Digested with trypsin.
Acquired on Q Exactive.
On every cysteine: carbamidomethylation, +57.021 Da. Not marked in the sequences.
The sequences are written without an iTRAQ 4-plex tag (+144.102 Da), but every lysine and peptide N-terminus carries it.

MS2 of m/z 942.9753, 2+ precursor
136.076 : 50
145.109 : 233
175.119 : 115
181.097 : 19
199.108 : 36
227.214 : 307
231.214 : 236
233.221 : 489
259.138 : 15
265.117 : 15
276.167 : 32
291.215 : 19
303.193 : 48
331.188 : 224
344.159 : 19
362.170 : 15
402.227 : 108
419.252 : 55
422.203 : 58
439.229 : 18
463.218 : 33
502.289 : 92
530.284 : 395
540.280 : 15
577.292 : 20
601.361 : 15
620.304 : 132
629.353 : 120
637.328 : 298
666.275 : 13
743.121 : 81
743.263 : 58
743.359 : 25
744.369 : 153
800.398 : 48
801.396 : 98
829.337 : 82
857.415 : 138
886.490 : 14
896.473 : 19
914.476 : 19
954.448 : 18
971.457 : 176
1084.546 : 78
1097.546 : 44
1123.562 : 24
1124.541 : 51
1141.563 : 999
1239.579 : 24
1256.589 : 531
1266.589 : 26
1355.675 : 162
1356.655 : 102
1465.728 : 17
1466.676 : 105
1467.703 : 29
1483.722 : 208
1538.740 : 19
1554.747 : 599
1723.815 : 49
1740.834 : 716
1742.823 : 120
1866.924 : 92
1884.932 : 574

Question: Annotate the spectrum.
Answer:
  136.076 Y immonium
  145.109 cleaved tag
  175.119 y1
  181.097 int PT-H2O
  199.108 int PT
  259.138 y2-NH3
  265.117 int TY
  276.167 y2
  303.193 a1
  331.188 b1
  344.159 int YPT-H2O
  362.170 int YPT
  402.227 b2
  422.203 y3-NH3
  439.229 y3
  463.218 int PTYT
  502.289 a3
  530.284 b3
  540.280 y4
  601.361 a4
  620.304 y5-NH3
  629.353 b4
  637.328 y5
  744.369 b5
  800.398 y6
  801.396 b6
  857.415 y7
  886.490 a7
  896.473 b7-H2O
  914.476 b7
  954.448 y8-NH3
  971.457 y8
  1084.546 y9
  1123.562 y10-H2O
  1124.541 y10-NH3
  1141.563 y10
  1239.579 y11-NH3
  1256.589 y11
  1355.675 y12
  1465.728 y13-H2O
  1466.676 y13-NH3
  1483.722 y13
  1554.747 y14
  1884.932 p

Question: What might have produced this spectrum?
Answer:
* WAQVDGLNGYPTYTR, probability 99%